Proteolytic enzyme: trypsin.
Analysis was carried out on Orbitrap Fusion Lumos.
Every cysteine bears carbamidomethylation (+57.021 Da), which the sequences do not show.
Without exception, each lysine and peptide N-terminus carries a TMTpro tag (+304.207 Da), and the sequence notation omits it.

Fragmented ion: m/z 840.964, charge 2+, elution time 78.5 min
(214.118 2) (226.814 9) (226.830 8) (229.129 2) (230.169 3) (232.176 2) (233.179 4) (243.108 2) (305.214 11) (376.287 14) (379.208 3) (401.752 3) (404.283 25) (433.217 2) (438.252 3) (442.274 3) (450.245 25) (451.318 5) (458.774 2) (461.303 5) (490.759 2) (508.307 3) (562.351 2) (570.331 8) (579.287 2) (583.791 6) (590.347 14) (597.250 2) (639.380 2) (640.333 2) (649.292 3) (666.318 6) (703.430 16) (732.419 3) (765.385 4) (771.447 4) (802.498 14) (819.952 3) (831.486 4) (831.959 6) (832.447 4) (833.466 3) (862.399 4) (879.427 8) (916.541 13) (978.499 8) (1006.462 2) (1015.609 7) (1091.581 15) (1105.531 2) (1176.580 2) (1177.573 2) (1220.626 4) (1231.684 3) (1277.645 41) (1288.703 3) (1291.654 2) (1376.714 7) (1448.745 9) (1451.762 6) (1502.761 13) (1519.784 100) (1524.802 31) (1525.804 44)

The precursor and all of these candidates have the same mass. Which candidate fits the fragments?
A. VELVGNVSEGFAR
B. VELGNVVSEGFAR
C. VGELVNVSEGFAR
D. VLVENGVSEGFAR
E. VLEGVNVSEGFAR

Answer: C
b and y ions matched to peaks: 12 for A, 12 for B, 18 for C, 10 for D and 14 for E.

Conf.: secure
Ion assignments:
214.118  internal VN
229.129  y2-NH3
305.214  whole tag
376.287  a1
404.283  b1
433.217  y4-NH3
450.245  y4
461.303  b2
562.351  a3
579.287  y5
590.347  b3
649.292  y6-NH3
666.318  y6
703.430  b4
765.385  y7
802.498  b5
831.959  prec-H2O 2+
832.447  prec-NH3 2+
862.399  y8-NH3
879.427  y8
916.541  b6
978.499  y9
1015.609  b7
1091.581  y10
1220.626  y11
1231.684  b9
1277.645  y12
1288.703  b10